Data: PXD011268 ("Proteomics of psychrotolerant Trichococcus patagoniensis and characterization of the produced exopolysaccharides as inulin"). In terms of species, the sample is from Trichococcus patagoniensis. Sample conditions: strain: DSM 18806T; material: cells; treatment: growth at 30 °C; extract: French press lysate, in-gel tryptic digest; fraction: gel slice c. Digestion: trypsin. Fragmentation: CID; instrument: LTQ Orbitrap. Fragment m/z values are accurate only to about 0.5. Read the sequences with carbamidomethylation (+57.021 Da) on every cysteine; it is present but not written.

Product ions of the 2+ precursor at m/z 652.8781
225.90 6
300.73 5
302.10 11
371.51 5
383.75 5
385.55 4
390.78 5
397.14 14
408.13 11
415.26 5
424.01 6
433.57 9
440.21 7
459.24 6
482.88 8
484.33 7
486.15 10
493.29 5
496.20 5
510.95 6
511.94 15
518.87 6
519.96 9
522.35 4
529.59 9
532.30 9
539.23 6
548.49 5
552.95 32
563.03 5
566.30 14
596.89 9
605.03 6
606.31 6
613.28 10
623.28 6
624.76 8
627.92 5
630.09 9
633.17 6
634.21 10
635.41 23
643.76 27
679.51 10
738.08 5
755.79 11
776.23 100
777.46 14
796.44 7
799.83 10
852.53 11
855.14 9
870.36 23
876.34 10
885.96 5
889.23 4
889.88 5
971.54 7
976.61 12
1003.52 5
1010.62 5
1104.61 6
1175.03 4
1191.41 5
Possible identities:
1) SLTNIPFVTGKK (prob. 0.90)
Theoretical neutral mass: 1303.7500 Da | Precursor error: -6.4 ppm | Bonds covered: 5 of 11 | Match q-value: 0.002 | Species: Trichococcus patagoniensis | Observed mass: 1303.742 Da | Order taken from the database: S1-L2, N4-I5, V8-K12
Peak assignments:
302.10 → b3
415.26 → y4-H2O
532.30 → y5
552.95 → y10^2
643.76 → parent-H2O^2
679.51 → y6
776.23 → y7
1003.52 → y9
1104.61 → y10